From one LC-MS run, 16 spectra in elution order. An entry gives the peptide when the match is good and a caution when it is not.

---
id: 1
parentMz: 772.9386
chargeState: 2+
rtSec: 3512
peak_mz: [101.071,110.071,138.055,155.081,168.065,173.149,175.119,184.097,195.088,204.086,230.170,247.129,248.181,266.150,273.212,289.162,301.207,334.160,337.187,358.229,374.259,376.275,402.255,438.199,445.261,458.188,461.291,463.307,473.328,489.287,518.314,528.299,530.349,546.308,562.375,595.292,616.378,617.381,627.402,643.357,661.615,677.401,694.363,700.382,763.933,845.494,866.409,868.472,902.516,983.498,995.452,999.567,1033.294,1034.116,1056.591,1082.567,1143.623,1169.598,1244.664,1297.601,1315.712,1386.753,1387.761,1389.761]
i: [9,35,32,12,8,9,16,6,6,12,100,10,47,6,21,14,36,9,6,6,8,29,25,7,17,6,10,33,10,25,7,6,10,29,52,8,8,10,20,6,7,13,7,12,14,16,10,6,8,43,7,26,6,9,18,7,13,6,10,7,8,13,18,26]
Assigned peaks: [(376.275, "y1"), (463.307, "y2"), (562.375, "y3"), (677.401, "y4"), (845.494, "y6"), (902.516, "y7"), (999.567, "y8"), (1056.591, "y9"), (1143.623, "y10"), (1244.664, "y11"), (301.207, "b1"), (402.255, "b2"), (489.287, "b3"), (546.308, "b4"), (643.357, "b5"), (700.382, "b6"), (868.472, "b8"), (983.498, "b9"), (1082.567, "b10"), (1169.598, "b11"), (528.299, "b4-H2O"), (273.212, "a1"), (374.259, "a2"), (461.291, "a3"), (518.314, "a4"), (763.933, "p-H2O++"), (155.081, "internal GP"), (438.199, "internal PGPAD"), (230.170, "tag ion")]
Match: [TMT6plex]-ATSGPGPADVSK[TMT6plex]
Certainty: secure, 99%
Runners-up: none found

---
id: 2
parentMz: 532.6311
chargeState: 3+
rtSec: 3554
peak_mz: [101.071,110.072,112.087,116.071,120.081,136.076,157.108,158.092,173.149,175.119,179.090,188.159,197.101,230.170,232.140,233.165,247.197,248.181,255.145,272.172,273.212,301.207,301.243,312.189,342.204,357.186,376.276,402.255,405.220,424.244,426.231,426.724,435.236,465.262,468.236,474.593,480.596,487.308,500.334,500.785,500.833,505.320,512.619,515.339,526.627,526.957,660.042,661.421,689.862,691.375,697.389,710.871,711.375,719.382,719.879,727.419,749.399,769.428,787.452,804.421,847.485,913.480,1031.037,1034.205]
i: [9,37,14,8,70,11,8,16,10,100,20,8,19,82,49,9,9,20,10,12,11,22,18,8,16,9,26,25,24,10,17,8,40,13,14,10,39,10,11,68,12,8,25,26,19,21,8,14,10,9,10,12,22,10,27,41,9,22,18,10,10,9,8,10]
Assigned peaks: [(175.119, "y1"), (661.421, "y3"), (847.485, "y5"), (424.244, "y5++"), (301.207, "b1"), (402.255, "b2"), (515.339, "b3"), (749.399, "b5"), (157.108, "y1-H2O"), (158.092, "y1-NH3"), (273.212, "a1"), (526.627, "p-H2O+++"), (526.957, "p-NH3+++"), (312.189, "internal TLP"), (112.087, "imm(R-NH3)"), (230.170, "tag ion")]
Match: [TMT6plex]-ATLPDADK[TMT6plex]ER + a sodium ion in place of a proton (+21.982 Da) (site open)
Certainty: probable, 90%
Runners-up: none found

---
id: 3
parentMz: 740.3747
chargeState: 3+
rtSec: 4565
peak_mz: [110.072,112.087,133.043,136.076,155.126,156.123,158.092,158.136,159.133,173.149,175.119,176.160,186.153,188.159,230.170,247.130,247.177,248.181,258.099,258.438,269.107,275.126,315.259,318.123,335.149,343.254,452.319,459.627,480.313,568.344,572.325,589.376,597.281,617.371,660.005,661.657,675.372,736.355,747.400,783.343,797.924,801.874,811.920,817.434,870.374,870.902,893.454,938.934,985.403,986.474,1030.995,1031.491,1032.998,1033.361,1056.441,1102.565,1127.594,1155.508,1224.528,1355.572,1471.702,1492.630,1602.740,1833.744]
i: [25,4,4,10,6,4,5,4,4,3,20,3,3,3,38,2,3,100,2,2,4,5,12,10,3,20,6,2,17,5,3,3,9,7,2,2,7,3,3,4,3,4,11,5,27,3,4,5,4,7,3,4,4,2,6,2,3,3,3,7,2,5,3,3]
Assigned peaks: no assignments
Match: not identified

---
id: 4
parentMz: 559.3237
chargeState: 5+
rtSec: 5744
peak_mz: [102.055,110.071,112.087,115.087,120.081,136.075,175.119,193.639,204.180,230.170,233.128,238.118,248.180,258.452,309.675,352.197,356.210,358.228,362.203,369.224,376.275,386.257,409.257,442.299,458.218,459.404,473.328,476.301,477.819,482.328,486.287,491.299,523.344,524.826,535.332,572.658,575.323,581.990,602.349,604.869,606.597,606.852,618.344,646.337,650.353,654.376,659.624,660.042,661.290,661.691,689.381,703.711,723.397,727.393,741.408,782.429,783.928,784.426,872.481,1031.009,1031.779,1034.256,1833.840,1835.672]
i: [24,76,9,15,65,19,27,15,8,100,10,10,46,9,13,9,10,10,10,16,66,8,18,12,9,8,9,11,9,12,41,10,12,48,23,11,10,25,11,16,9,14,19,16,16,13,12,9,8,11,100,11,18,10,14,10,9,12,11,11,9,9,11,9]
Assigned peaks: [(175.119, "y1"), (369.224, "y3"), (476.301, "y6++"), (524.826, "y7++"), (783.928, "y11++"), (703.711, "y16+++"), (727.393, "y17+++"), (193.639, "b1++"), (442.299, "b6++"), (477.819, "b7++"), (535.332, "b8++"), (409.257, "b9+++"), (872.481, "b13++"), (581.990, "b13+++"), (689.381, "b16+++"), (352.197, "y3-NH3"), (482.328, "b2-NH3"), (604.869, "b9-NH3++"), (102.055, "imm(E)"), (112.087, "imm(R-NH3)"), (136.075, "imm(Y)"), (230.170, "tag ion"), (784.426, "y11++ M+1")]
Match: [TMT6plex]-RIIASLADRPYEEPPQK[TMT6plex]PPR picked at isotope +1
Certainty: secure, 99%
Runners-up: none found

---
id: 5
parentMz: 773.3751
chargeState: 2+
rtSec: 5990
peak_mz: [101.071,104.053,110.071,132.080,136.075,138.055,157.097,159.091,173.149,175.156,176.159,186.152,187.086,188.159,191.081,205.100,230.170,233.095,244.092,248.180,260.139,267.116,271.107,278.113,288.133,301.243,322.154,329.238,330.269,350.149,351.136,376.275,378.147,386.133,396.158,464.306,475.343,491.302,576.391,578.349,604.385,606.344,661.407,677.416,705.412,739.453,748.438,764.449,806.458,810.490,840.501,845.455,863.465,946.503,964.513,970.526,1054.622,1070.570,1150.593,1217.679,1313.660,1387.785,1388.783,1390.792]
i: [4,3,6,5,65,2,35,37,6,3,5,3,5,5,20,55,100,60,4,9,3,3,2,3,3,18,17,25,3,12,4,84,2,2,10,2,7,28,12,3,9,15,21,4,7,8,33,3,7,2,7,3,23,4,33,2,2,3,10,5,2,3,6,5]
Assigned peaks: [(376.275, "y1"), (491.302, "y2"), (604.385, "y3"), (661.407, "y4"), (748.438, "y5"), (863.465, "y6"), (964.513, "y7"), (1150.593, "y8"), (1313.660, "y9"), (233.095, "b2"), (396.158, "b3"), (845.455, "y6-H2O"), (946.503, "y7-H2O"), (378.147, "b3-H2O"), (205.100, "a2"), (260.139, "internal WT-CO"), (288.133, "internal WT"), (322.154, "internal YW-CO"), (350.149, "internal YW"), (104.053, "imm(M)"), (136.075, "imm(Y)"), (159.091, "imm(W)"), (230.170, "tag ion")]
Match: TMYWTDSGLDK[TMT6plex]
Certainty: secure, 99%
Runners-up: none found

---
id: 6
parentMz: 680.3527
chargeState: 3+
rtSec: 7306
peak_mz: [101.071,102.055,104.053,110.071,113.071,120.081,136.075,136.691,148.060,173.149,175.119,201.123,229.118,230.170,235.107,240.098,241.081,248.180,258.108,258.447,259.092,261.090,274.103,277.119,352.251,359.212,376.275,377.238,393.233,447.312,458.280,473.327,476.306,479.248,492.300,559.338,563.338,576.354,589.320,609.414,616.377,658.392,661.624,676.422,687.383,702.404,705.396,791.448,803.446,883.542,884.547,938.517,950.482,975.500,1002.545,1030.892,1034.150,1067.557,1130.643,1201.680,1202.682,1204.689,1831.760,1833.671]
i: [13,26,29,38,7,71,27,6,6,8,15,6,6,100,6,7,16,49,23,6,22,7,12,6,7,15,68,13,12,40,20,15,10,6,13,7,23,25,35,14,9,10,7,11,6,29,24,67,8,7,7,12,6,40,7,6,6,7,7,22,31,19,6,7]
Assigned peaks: [(376.275, "y1"), (447.312, "y2"), (576.354, "y3"), (705.396, "y4"), (950.482, "y7"), (359.212, "b1"), (458.280, "b2"), (589.320, "b3"), (702.404, "b4"), (803.446, "b5"), (975.500, "b7"), (687.383, "y4-H2O"), (274.103, "internal TGD"), (102.055, "imm(E)"), (104.053, "imm(M)"), (230.170, "tag ion")]
Match: [TMT6plex]-EVMLTGDLGGMEEAK[TMT6plex] picked at isotope +1
Certainty: probable, 90%
Runners-up: none found

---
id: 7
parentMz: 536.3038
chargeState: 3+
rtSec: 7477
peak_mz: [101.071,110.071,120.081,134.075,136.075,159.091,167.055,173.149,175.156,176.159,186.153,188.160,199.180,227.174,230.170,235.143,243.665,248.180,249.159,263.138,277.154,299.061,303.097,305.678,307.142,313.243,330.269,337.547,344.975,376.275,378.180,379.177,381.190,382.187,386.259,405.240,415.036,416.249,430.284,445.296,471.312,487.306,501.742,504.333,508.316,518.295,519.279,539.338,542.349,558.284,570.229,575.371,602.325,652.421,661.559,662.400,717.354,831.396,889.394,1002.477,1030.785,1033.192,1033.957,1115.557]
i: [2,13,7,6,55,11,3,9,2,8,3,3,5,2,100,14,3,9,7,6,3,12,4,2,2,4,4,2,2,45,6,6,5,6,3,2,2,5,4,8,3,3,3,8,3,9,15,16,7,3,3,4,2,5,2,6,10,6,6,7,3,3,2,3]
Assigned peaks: [(376.275, "y1"), (504.333, "y2"), (575.371, "y3"), (662.400, "y4"), (416.249, "b1"), (602.325, "b2"), (717.354, "b3"), (831.396, "b4"), (487.306, "y2-NH3"), (101.071, "imm(Q)"), (159.091, "imm(W)"), (230.170, "tag ion")]
Match: [TMT6plex]-WWDNISAQK[TMT6plex] picked at isotope +1
Certainty: probable, 90%
Runners-up: none found

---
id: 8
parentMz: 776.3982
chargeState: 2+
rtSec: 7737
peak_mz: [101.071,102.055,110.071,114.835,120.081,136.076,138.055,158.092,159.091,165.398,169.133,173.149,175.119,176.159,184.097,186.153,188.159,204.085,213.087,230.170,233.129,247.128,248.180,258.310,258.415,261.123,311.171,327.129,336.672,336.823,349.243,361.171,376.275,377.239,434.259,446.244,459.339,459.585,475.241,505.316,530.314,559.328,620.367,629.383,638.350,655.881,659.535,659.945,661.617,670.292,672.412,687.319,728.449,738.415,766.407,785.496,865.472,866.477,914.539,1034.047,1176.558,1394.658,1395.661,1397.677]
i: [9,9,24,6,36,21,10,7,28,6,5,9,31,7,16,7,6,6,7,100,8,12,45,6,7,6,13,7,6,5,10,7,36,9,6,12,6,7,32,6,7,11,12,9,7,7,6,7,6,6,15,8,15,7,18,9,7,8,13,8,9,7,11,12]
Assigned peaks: [(175.119, "y1"), (475.241, "y3"), (687.319, "y5"), (377.239, "b1"), (434.259, "b2"), (638.350, "b4"), (766.407, "b5"), (865.472, "b6"), (158.092, "y1-NH3"), (670.292, "y5-NH3"), (349.243, "a1"), (738.415, "a5"), (327.129, "internal PDN"), (101.071, "imm(Q)"), (120.081, "imm(F)"), (159.091, "imm(W)"), (230.170, "tag ion")]
Match: [TMT6plex]-FGFGQVPDNWR
Certainty: secure, 99%
Runners-up: none found

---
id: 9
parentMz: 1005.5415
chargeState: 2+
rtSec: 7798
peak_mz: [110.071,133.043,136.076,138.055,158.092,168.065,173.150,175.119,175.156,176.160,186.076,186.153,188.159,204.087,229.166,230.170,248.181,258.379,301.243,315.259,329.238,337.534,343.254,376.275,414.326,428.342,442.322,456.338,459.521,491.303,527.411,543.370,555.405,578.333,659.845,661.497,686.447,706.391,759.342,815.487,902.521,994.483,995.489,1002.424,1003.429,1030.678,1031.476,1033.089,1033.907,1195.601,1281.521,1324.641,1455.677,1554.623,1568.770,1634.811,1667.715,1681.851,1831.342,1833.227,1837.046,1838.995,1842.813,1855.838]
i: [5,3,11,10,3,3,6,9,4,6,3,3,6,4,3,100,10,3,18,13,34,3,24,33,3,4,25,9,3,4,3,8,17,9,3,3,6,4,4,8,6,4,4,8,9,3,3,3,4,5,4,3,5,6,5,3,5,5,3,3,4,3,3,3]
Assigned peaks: [(376.275, "y1"), (491.303, "y2"), (578.333, "y3"), (706.391, "y4"), (1324.641, "y9"), (1455.677, "y10"), (1568.770, "y11"), (1681.851, "y12"), (329.238, "b1"), (442.322, "b2"), (555.405, "b3"), (686.447, "b4"), (815.487, "b5"), (902.521, "b6"), (1634.811, "b12"), (301.243, "a1"), (414.326, "a2"), (527.411, "a3"), (133.043, "imm(C(cam))"), (230.170, "tag ion")]
Match: [TMT6plex]-VILMESLC[Carbamidomethyl]Q[Deamidated]QSDK[TMT6plex]
Certainty: favoured, 80%
Runners-up: [TMT6plex]-VILMESLC[Carbamidomethyl]QQSDK[TMT6plex] picked at isotope +1 (outside chance, 5%)
Either deamidation, or the instrument picked a heavier isotope.

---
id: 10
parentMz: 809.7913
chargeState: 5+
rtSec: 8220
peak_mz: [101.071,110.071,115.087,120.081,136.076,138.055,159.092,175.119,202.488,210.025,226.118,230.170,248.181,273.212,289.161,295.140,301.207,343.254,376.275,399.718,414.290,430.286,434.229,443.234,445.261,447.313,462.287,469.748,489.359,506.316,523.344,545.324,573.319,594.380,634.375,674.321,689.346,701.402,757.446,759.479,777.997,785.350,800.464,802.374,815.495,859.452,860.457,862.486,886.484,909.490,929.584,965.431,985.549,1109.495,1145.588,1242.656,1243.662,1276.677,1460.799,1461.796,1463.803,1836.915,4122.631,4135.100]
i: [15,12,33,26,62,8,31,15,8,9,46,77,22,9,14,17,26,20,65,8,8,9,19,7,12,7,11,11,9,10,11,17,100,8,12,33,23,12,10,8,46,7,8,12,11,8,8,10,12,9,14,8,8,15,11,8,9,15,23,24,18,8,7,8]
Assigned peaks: [(175.119, "y1"), (289.161, "y2"), (674.321, "y6"), (802.374, "y7"), (1109.495, "y10"), (301.207, "b1"), (445.261, "b3"), (573.319, "b4"), (785.350, "y7-NH3"), (273.212, "a1"), (545.324, "a4"), (101.071, "imm(Q)"), (120.081, "imm(F)"), (136.076, "imm(Y)"), (159.092, "imm(W)"), (230.170, "tag ion")]
Match: [TMT6plex]-ASGQPQSAAASGDK[TMT6plex]AFEDWLNDDLGSYQGAQENR picked at isotope +3
Certainty: probable, 85%
Runners-up: none found

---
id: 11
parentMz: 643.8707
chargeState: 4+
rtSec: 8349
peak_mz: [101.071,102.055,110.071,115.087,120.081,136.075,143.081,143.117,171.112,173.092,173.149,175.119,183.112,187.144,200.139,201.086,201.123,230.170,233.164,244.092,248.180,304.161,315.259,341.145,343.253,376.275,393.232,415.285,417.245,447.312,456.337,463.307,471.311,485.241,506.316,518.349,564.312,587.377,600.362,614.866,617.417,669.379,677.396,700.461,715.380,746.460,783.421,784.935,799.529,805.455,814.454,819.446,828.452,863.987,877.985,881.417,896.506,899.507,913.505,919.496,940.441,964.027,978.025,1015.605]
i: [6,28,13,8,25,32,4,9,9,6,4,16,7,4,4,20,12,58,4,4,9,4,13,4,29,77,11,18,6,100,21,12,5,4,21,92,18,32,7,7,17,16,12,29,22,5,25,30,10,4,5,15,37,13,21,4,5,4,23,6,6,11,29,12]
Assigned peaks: [(376.275, "y1"), (447.312, "y2"), (518.349, "y3"), (617.417, "y4"), (746.460, "y5"), (343.253, "b1"), (456.337, "b2"), (587.377, "b3"), (700.461, "b4"), (799.529, "b5"), (1015.605, "b7"), (614.866, "b9++"), (784.935, "b12++"), (828.452, "b13++"), (877.985, "b14++"), (913.505, "b15++"), (978.025, "b16++"), (819.446, "b13-H2O++"), (315.259, "a1"), (115.087, "internal AA-CO"), (143.081, "internal AA"), (143.117, "internal VA-CO"), (171.112, "internal VA"), (173.092, "internal AE-CO"), (183.112, "internal VT-H2O"), (201.086, "internal AE"), (201.123, "internal VT"), (244.092, "internal QD"), (341.145, "internal PQD"), (101.071, "imm(Q)"), (102.055, "imm(E)"), (230.170, "tag ion")]
Match: [TMT6plex]-IIMIVTDGRPQDSVAEVAAK[TMT6plex] picked at isotope +1
Certainty: secure, 99%
Runners-up: none found

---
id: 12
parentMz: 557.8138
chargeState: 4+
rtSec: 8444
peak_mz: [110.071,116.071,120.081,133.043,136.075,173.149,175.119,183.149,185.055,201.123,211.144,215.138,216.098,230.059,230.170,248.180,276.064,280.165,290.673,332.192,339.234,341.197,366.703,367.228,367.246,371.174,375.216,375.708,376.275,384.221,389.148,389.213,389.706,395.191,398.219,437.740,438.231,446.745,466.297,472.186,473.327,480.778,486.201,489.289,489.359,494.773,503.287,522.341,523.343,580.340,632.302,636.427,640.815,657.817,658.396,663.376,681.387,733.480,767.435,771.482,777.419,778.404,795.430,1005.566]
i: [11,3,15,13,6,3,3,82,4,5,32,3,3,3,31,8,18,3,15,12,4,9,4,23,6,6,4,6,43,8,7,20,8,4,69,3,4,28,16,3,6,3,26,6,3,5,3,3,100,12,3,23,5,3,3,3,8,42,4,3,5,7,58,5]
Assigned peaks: [(376.275, "y1"), (523.343, "y2"), (636.427, "y3"), (733.480, "y4"), (367.246, "y4++"), (367.228, "b1"), (466.297, "b2"), (580.340, "b3"), (290.673, "b3++"), (681.387, "b4"), (341.197, "b4++"), (795.430, "b5"), (398.219, "b5++"), (446.745, "b6++"), (1005.566, "b7"), (503.287, "b7++"), (640.815, "b9++"), (663.376, "b4-H2O"), (332.192, "b4-H2O++"), (777.419, "b5-H2O"), (778.404, "b5-NH3"), (389.213, "b5-H2O++"), (389.706, "b5-NH3++"), (437.740, "b6-H2O++"), (438.231, "b6-NH3++"), (494.773, "b7-NH3++"), (632.302, "b9-NH3++"), (339.234, "a1"), (767.435, "a5"), (183.149, "internal PL-CO"), (211.144, "internal PL"), (215.138, "internal LT"), (216.098, "internal NT"), (276.064, "internal C[Carbamidomethyl]D"), (371.174, "internal PLC[Carbamidomethyl]"), (389.148, "internal LC[Carbamidomethyl]D"), (486.201, "internal PLC[Carbamidomethyl]D"), (110.071, "imm(H)"), (120.081, "imm(F)"), (133.043, "imm(C(cam))"), (230.170, "tag ion")]
Match: [TMT6plex]-HVNTNPLC[Carbamidomethyl]DLTPIFK[TMT6plex] picked at isotope +1
Certainty: secure, 99%
Runners-up: none found

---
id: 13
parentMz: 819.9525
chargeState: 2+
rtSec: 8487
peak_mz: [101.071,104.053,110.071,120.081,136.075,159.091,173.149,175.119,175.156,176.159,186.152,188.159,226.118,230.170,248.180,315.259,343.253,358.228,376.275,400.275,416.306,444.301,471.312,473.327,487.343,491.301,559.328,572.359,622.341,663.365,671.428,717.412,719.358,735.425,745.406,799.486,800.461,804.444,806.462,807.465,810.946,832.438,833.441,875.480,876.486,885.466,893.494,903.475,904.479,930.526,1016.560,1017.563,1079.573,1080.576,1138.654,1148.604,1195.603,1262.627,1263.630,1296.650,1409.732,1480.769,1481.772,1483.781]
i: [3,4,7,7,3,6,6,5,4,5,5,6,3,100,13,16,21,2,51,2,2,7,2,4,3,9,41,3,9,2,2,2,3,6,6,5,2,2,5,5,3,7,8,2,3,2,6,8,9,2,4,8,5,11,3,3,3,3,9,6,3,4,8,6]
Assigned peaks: [(376.275, "y1"), (491.301, "y2"), (622.341, "y3"), (735.425, "y4"), (806.462, "y5"), (893.494, "y6"), (1079.573, "y7"), (343.253, "b1"), (444.301, "b2"), (559.328, "b3"), (745.406, "b4"), (832.438, "b5"), (903.475, "b6"), (1016.560, "b7"), (1262.627, "b9"), (717.412, "y4-H2O"), (875.480, "y6-H2O"), (885.466, "b6-H2O"), (315.259, "a1"), (416.306, "a2"), (804.444, "a5"), (104.053, "imm(M)"), (159.091, "imm(W)"), (230.170, "tag ion"), (807.465, "y5 M+1"), (833.441, "b5 M+1"), (876.486, "y6-H2O M+1"), (904.479, "b6 M+1"), (1017.563, "b7 M+1"), (1080.576, "y7 M+1"), (1263.630, "b9 M+1")]
Match: [TMT6plex]-LTDWSALMDK[TMT6plex] picked at isotope +1
Certainty: secure, 99%
Runners-up: none found

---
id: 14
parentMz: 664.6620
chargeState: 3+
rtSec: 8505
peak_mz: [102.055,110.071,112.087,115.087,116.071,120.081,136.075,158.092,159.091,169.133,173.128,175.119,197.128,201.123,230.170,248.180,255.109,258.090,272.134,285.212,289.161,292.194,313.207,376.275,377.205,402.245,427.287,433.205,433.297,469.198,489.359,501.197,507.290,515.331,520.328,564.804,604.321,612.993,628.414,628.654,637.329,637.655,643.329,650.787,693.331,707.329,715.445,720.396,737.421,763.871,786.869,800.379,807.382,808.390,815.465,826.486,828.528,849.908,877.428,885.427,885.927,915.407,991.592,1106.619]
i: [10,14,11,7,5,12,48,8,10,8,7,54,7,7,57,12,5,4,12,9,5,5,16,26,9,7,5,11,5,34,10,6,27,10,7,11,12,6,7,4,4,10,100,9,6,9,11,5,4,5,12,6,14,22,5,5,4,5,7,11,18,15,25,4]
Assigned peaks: [(175.119, "y1"), (289.161, "y2"), (402.245, "y3"), (515.331, "y4"), (628.414, "y5"), (715.445, "y6"), (828.528, "y7"), (991.592, "y8"), (564.804, "y9++"), (808.390, "y13++"), (377.205, "b1"), (158.092, "y1-NH3"), (272.134, "y2-NH3"), (800.379, "b5-CH4SO"), (643.329, "p-CH4SO+++"), (501.197, "internal D[Cation:Na]YLS"), (102.055, "imm(E)"), (112.087, "imm(R-NH3)"), (136.075, "imm(Y)"), (230.170, "tag ion")]
Match: [TMT6plex]-M[Oxidation]PC[Carbamidomethyl]TEDYLSLILNR and a sodium ion in place of a proton (+21.982 Da), position not fixed by the fragments
Certainty: probable, 90%
Runners-up: none found

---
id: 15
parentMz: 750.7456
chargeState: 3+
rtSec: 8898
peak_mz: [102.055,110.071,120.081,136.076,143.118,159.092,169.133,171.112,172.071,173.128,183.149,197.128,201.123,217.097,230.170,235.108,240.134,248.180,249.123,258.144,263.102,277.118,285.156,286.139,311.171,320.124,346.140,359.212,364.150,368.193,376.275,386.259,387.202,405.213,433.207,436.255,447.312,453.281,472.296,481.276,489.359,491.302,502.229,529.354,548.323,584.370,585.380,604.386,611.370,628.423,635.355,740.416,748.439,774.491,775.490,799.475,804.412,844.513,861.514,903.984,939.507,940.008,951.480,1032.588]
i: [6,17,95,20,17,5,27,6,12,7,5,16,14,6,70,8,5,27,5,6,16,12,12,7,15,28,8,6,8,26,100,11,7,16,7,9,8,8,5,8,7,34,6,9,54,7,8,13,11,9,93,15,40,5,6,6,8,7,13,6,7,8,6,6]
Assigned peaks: [(376.275, "y1"), (491.302, "y2"), (548.323, "y3"), (635.355, "y4"), (748.439, "y5"), (1032.588, "y8"), (263.102, "b2"), (320.124, "b3"), (433.207, "b4"), (235.108, "a2"), (405.213, "a4"), (143.118, "internal GI-CO"), (169.133, "internal PV-CO"), (171.112, "internal GI"), (172.071, "internal NG"), (173.128, "internal SL-CO"), (197.128, "internal PV"), (201.123, "internal SL"), (240.134, "internal LSG-H2O"), (249.123, "internal FE-CO"), (258.144, "internal LSG"), (277.118, "internal FE"), (285.156, "internal NGL"), (286.139, "internal DGI"), (311.171, "internal PVN"), (346.140, "internal FES-H2O"), (364.150, "internal FES"), (368.193, "internal PVNG"), (481.276, "internal PVNGL"), (102.055, "imm(E)"), (120.081, "imm(F)"), (230.170, "tag ion")]
Match: FDGIFESLLPVNGLLSGDK[TMT6plex]
Certainty: secure, 99%
Runners-up: none found

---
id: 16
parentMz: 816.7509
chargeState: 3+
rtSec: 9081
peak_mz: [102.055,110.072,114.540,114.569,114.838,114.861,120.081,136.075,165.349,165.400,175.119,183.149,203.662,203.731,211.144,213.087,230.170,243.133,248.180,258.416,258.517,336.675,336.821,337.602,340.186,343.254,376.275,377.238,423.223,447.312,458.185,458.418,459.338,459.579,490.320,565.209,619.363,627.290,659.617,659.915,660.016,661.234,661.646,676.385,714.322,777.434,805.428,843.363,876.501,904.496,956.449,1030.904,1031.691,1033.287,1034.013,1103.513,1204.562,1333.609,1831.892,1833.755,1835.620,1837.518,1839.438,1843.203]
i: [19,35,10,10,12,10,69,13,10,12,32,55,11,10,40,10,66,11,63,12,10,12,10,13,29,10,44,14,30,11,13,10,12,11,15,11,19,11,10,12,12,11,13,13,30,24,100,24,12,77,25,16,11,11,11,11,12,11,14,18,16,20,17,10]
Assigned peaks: [(175.119, "y1"), (627.290, "y5"), (714.322, "y6"), (843.363, "y7"), (956.449, "y8"), (1103.513, "y9"), (1204.562, "y10"), (1333.609, "y11"), (377.238, "b1"), (490.320, "b2"), (619.363, "b3"), (676.385, "b4"), (805.428, "b5"), (904.496, "b6"), (777.434, "a5"), (876.501, "a6"), (340.186, "internal PLE"), (102.055, "imm(E)"), (120.081, "imm(F)"), (230.170, "tag ion")]
Match: [TMT6plex]-FLEGEVPLETFLESFSSMR picked at isotope +1
Certainty: secure, 99%
Runners-up: none found

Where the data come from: Sample source (organism): Mus musculus. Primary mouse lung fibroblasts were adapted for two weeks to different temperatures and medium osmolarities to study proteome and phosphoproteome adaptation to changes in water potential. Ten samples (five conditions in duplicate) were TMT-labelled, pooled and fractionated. Digested with trypsin. Data were collected with HCD fragmentation on Q Exactive.